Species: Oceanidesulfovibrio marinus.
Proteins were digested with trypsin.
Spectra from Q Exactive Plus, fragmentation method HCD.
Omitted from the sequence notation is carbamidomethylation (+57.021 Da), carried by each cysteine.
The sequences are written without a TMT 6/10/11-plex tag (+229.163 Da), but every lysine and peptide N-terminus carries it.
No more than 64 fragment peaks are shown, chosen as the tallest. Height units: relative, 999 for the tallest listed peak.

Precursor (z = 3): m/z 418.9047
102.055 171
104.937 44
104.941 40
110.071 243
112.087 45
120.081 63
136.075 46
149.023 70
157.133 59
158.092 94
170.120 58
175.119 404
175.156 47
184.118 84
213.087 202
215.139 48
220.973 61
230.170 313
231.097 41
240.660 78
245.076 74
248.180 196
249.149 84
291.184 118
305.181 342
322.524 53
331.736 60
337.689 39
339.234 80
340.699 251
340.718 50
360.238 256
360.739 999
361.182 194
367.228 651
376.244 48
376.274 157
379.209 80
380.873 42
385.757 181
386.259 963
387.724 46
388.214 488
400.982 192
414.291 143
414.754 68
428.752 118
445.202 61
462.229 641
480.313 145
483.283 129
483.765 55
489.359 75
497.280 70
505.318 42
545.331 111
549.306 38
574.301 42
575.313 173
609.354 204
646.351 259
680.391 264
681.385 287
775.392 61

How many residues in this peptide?
A total of 9 residues.

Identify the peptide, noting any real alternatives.
* HLEAITGER (very high, 99%)

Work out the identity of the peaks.
imm(E)	102.055
imm(H)	110.071
imm(R-NH3)	112.087
y1-NH3	158.092
y1	175.119
b1 2+	184.118
intact tag	230.170
b2 2+	240.660
b3 2+	305.181
a1	339.234
b4 2+	340.699
y3	361.182
b1	367.228
y4-NH3	445.202
y4	462.229
b2	480.313
y5	575.313
b3	609.354
y6	646.351
b4	680.391
y7	775.392

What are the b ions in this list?
b1, b2, b3 and b4.